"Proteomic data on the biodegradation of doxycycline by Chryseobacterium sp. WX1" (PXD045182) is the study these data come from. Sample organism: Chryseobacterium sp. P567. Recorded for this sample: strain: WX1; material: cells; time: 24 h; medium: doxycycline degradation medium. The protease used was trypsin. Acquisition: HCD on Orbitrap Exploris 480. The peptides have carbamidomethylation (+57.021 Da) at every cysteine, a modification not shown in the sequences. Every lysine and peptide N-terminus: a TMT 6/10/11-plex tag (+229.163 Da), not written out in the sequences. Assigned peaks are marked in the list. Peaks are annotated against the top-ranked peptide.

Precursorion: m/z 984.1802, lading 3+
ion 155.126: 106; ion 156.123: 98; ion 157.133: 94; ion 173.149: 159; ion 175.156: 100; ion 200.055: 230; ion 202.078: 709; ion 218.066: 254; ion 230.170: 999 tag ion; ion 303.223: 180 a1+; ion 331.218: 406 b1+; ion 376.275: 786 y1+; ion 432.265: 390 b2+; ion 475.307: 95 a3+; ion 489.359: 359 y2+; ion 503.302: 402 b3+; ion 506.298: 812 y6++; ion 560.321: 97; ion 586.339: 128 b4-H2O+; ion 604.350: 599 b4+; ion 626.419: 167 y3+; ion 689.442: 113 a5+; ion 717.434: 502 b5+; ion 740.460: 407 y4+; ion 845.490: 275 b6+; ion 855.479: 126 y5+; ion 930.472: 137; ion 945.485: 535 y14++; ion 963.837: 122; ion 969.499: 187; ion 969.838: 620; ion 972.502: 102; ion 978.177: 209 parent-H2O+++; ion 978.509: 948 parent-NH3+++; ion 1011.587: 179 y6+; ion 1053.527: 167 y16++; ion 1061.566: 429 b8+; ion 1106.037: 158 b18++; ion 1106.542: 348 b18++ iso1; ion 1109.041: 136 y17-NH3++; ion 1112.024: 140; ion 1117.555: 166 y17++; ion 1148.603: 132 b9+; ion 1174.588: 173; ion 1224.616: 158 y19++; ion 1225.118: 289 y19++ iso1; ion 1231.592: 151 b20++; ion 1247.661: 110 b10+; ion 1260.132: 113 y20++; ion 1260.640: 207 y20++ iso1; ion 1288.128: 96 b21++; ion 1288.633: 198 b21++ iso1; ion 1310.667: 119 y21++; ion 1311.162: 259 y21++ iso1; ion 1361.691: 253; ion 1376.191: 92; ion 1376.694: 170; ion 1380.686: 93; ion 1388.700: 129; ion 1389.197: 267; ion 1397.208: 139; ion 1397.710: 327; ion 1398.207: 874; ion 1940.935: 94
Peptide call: TTATIQTDSVFTNNTDRDNHLK (confidence 99%)
Formula: C119[13C]8H206N34[15N]2O44 | Calculated mass: 2949.5198 Da | Error: -0.3 ppm | Intensity explained: 67% | Precursor neutral mass: 2949.519 Da | Order not fixed by the main ion series: T7-D8, F11-D16